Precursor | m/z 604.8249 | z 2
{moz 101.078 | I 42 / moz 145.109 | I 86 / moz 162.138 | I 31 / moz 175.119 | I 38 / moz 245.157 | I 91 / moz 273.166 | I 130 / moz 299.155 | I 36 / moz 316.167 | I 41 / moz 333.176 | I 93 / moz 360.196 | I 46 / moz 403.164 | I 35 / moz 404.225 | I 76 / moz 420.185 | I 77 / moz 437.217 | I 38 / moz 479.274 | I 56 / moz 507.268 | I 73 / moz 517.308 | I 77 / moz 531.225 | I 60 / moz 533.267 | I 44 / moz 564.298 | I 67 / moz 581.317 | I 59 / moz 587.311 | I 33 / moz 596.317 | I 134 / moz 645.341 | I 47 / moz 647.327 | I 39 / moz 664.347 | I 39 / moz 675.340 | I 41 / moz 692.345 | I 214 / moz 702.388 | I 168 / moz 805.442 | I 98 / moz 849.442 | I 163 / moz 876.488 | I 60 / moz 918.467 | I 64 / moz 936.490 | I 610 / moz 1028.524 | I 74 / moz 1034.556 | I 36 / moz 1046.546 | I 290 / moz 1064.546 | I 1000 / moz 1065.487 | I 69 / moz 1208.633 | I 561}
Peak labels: 145.109 [whole tag], 175.119 [y1], 273.166 [b1], 316.167 [y3-17], 360.196 [b2], 404.225 [y4], 420.185 [internal-SFGQ], 479.274 [a3], 507.268 [b3], 517.308 [y5], 564.298 [b4], 596.317 [p-17^2], 692.345 [b5], 702.388 [y7], 805.442 [b6], 849.442 [y8], 918.467 [y9-18], 936.490 [y9], 1034.556 [b9]
Candidate: (itraq4)-QSFGQIAASR 0.99
Elemental formula: C49[13C]3H85N16[15N]O16
Intensity explained: 45%
Bond coverage: 7 of 9
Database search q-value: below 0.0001
From protein: ABC transporter substrate-binding protein (DN052_07395, A0A2W1K7W3)
Taxon: Acidithiobacillus ferrooxidans
Order not fixed by the main ion series: A7-S9

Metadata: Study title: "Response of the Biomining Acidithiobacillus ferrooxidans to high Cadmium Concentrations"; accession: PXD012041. The analysed material came from Acidithiobacillus ferrooxidans ATCC 53993. The proteins had been digested by trypsin. MS instrument: TripleTOF 5600.